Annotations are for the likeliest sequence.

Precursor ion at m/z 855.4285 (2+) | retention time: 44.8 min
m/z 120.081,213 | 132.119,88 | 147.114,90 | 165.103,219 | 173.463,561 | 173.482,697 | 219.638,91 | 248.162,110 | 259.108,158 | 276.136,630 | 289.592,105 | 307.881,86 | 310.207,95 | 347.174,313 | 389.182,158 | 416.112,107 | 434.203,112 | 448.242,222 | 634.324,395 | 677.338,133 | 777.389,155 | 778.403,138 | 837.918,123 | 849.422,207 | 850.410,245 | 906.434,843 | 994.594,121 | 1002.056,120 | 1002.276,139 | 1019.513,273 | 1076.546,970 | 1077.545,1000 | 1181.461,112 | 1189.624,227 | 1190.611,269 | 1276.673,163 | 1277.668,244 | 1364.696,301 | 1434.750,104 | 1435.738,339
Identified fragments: 1077.545: b11 iso1 | 1076.546: b11 | 906.434: y8 | 276.136: b2 | 634.324: b6 | 347.174: b3 | 1019.513: y9 | 1277.668: y12 iso1 | 1189.624: y11 | 448.242: y4 | 120.081: Imm-F | 849.422: y7 | 1276.673: y12 | 259.108: b2-NH3 | 434.203: b4 | 248.162: y2 | 1434.750: y14 | 147.114: y1
Candidate: FQASSLGLGSQWAETK (very high)
Modified residues: none
Monoisotopic mass: 1708.8420 Da
Matched intensity: 59%
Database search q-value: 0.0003
Source protein: Pyruvate carboxylase (pyr1, B6JVP9)
Precursor neutral mass: 1708.842 Da
Order not fixed by the main ion series: F1-Q2, S10-Q11, A13-E14

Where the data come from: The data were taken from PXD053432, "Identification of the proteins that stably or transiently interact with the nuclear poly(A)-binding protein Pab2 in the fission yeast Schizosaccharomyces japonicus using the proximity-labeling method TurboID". This one is from Schizosaccharomyces japonicus. Sample details: material: vegetative cells; genotype: Pab2-TurboID fusion; treatment: bait: Pab2-TurboID proximity labeling; extract: streptavidin enrichment of biotinylated proteins. Protease: trypsin. The measurements used Orbitrap Fusion as the mass spectrometer and HCD for fragmentation.